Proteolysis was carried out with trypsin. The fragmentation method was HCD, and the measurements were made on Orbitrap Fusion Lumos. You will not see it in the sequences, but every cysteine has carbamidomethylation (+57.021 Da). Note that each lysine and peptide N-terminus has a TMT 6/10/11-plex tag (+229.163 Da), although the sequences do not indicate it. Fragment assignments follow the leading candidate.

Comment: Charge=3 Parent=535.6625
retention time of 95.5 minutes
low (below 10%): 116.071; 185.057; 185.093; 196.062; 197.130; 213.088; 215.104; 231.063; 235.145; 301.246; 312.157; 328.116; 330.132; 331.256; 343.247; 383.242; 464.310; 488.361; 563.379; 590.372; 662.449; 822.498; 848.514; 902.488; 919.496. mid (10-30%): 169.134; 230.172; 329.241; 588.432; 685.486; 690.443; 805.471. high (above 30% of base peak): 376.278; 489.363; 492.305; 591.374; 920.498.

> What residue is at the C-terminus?
Lysine, i.e. K.

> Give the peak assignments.
489.363,y2+
591.374,b3+
920.498,b6+
376.278,y1+
492.305,b2+
588.432,y3+
169.134,PV-CO internal
329.241,b1+
230.172,tag ion
805.471,b5+
685.486,y4+
690.443,b4+
563.379,a3+
301.246,a1+
197.130,PV internal
330.132,VDD internal
343.247,y4++
215.104,VD internal
185.093,DP-CO internal
464.310,a2+
902.488,b6-H2O+
231.063,DD internal
213.088,DP internal
328.116,DDP internal
312.157,DPV internal
662.449,a4+

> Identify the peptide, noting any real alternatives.
- VYVVDDPVLK (almost certain, 99%)

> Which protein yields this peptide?
Electron transfer flavoprotein alpha/beta-subunit (Dhaf_2775, B8FX80), residues 155 to 164.

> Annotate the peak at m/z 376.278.
The peak at m/z 376.278 belongs to y1+, i.e. the last residue (K), charge 1+.